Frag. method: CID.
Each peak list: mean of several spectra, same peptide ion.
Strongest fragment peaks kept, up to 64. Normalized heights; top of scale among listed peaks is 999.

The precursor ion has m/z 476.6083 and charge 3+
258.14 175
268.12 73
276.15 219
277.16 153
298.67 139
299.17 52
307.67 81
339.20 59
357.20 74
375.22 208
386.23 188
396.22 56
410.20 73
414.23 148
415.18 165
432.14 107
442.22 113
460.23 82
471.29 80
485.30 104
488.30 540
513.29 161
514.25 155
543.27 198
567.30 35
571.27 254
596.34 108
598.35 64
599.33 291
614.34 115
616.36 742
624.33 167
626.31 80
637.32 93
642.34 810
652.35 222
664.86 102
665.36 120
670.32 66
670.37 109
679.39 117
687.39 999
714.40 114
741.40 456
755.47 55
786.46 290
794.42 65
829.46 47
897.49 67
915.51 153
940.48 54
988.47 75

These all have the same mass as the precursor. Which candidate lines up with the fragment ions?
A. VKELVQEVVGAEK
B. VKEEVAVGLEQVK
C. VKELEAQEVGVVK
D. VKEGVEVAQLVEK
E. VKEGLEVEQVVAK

Result: D, VKEGVEVAQLVEK. Count of matched b and y ions: 3 for A, 3 for B, 5 for C, 14 for D and 3 for E.

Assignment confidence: almost certain, 99%
Annotated peaks: 258.14 y2-H2O, 276.15 y2, 299.17 internal VAQ, 339.20 b3-H2O, 357.20 b3, 375.22 y3, 386.23 a4, 396.22 b4-H2O, 414.23 b4, 415.18 internal EGVE, 485.30 a5, 488.30 y4, 513.29 b5, 598.35 y5-H2O, 599.33 y5-NH3, 614.34 a6, 616.36 y5, 624.33 b6-H2O, 642.34 b6, 664.86 y12 2+, 665.36 y12 2+ iso1, 670.37 y6-NH3, 687.39 y6, 714.40 prec 2+, 741.40 b7, 786.46 y7, 794.42 b8-H2O, 897.49 y8-H2O, 915.51 y8, 940.48 b9